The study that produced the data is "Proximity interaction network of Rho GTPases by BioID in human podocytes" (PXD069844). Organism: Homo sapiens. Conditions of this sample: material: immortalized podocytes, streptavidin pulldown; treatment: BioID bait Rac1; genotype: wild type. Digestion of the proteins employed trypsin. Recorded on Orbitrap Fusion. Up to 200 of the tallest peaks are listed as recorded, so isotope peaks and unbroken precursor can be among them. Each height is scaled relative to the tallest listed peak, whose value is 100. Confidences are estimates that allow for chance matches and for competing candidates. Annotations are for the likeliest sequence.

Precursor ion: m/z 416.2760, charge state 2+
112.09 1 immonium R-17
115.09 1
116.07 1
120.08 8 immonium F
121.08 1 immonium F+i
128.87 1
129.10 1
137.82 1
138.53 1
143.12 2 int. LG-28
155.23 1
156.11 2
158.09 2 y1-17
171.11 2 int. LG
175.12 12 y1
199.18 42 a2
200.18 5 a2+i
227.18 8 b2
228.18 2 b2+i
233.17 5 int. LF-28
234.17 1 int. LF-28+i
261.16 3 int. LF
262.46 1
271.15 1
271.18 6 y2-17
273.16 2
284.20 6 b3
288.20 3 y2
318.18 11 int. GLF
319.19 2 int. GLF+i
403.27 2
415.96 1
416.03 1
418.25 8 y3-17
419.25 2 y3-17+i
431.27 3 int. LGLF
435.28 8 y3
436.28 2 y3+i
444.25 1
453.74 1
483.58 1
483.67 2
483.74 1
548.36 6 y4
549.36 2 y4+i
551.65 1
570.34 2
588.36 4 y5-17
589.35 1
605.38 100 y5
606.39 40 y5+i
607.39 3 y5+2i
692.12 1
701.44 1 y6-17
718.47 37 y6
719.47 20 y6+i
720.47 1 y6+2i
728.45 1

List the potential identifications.
ILGLFIR
Est. probability: 99%
Also possible: nothing close

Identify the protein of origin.
Partitioning defective 3 homolog B (PARD3B, Q8TEW8), residues 228 to 234.

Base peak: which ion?
At m/z 605.38 the ion is y5, which denotes the last 5 residues (GLFIR), charge 1+.